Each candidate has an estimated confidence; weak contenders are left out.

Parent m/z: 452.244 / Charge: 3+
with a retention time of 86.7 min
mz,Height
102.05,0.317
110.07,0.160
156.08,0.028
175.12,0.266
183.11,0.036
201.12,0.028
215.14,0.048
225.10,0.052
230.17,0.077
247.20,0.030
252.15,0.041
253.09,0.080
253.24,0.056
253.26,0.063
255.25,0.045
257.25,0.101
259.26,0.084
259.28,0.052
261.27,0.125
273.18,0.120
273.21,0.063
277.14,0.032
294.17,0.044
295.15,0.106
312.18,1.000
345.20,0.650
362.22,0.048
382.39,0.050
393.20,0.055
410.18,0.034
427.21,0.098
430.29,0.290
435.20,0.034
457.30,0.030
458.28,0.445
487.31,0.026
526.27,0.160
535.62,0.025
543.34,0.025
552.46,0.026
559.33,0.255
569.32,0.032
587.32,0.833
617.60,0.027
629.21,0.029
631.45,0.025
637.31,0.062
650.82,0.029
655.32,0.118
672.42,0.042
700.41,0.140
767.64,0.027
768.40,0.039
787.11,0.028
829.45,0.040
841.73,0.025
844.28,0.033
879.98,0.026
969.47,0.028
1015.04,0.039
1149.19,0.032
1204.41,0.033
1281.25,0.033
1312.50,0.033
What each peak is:
imm E	102.05
imm H	110.07
y1	175.12
internal DH-CO	225.10
tag ion	230.17
internal DH	253.09
y2-H2O	294.17
y2-NH3	295.15
y2	312.18
b1	345.20
y3-NH3	410.18
y3	427.21
a2	430.29
b2	458.28
y4	526.27
a3	559.33
b3-H2O	569.32
b3	587.32
y5-H2O	637.31
y5	655.32
b4	700.41
y6	768.40
b5	829.45
ID: (tmt)-DIELEVDHR
Match confidence: high
Elemental formula: C55[13C]4H96N15[15N]O20; Monoisotopic mass: 1353.7091 Da; Explained intensity: 75%; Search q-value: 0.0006

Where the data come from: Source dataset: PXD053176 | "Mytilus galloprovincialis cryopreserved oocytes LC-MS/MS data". Sample origin: Mytilus galloprovincialis. Conditions of this sample: material: oocytes; multiplexed conditions: seawater control, DMSO 1.5 M, ethylene glycol 1.5 M, each cryoprotectant with flash freezing or monitored slow freezing; fraction: 2. Protease for the digest: trypsin. What were the spectra measured on? LTQ Orbitrap Elite.